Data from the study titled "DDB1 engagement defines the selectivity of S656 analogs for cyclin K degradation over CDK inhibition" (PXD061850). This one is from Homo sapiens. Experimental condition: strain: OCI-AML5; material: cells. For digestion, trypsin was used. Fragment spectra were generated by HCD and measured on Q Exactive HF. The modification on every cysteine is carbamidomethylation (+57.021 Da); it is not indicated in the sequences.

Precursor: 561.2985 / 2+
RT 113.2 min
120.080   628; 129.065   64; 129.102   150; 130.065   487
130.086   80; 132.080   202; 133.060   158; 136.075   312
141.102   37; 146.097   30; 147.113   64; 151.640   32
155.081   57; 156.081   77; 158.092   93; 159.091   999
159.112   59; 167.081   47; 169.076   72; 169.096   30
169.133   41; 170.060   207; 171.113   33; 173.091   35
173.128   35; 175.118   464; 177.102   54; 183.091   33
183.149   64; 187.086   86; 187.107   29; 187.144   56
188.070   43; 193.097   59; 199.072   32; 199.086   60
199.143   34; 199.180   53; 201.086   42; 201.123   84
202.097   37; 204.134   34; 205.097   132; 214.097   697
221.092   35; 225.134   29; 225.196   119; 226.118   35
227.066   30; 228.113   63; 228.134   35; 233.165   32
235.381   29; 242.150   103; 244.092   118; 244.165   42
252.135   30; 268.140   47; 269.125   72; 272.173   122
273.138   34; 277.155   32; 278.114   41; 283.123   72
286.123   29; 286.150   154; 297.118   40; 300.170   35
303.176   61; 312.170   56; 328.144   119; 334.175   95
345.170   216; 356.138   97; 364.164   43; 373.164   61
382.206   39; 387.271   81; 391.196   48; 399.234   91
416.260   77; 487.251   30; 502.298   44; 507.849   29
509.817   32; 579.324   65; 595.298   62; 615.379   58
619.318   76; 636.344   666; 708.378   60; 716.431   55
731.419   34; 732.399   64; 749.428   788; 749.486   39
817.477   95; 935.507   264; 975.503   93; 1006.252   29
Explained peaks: {"159.09": "immonium W", "749.43": "y6", "636.34": "y5", "175.12": "y1", "136.08": "immonium Y", "935.51": "y7", "345.17": "a2", "286.15": "y2-NH3", "334.18": "int. IGY", "158.09": "y1-NH3", "399.23": "y3-NH3", "416.26": "y3", "619.32": "y5-NH3", "579.32": "y4", "732.40": "y6-NH3", "373.16": "b2", "303.18": "y2"}
Ranked matches:
- WWIGYLQR (confidence 99%)
Modified residues: none; Formula: C56H76N14O11; Error: +0.6 ppm; Share of listed intensity explained: 41%; Backbone bonds with an ion: 7 of 7; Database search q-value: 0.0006; Taxon: Homo sapiens